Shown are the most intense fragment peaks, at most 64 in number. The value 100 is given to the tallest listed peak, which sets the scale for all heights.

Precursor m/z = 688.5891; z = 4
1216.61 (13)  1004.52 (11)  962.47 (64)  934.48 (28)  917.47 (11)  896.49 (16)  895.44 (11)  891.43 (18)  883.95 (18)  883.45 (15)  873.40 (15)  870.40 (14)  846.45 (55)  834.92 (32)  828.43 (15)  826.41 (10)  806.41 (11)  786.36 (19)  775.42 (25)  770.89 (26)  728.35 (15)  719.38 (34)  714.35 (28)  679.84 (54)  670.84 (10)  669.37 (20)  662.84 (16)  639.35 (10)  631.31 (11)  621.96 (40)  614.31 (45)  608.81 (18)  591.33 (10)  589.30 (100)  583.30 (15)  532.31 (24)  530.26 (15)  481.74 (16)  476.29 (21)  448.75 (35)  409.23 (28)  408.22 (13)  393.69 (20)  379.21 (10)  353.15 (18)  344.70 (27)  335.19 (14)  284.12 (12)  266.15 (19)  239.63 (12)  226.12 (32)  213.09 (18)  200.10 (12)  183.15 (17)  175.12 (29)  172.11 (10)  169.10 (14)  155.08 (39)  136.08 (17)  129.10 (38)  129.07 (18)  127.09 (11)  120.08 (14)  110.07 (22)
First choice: KRDFTNEAPPAPLPDASASPLS(ph)PHR, 0.99
Mods: phosphorylation on S22
Share of listed intensity explained: 42%
Bond coverage: 10 of 24
Protein match: Myosin phosphatase Rho-interacting protein (MPRIP, Q6WCQ1)
Location: 344-368
Neutral mass: 2750.327 Da
What each peak is: 175.12 is y1 | 409.23 is y3 | 786.36 is y6 | 393.69 is y6 2+ | 873.40 is y7 | 895.44 is y17 2+ | 891.43 is b7 | 962.47 is b8 | 481.74 is b8 2+ | 530.26 is b9 2+ | 614.31 is b11 2+ | 662.84 is b12 2+ | 719.38 is b13 2+ | 239.63 is y4-H3PO4 2+ | 591.33 is y5-H3PO4 | 344.70 is y6-H3PO4 2+ | 775.42 is y7-H3PO4 | 1004.52 is y10-H3PO4 | 1216.61 is y12-H3PO4 | 608.81 is y12-H3PO4 2+ | 934.48 is a8 | 169.10 is int AP | 213.09 is int PD | 266.15 is int APP | 284.12 is int PDA | 476.29 is int PPAPL | 110.07 is imm. H | 120.08 is imm. F

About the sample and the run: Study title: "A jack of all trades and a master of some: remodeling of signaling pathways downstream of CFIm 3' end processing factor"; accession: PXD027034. The sample was obtained from Homo sapiens. Experimental condition: material: cultured cells (cell line). Spectrometer: Q Exactive HF.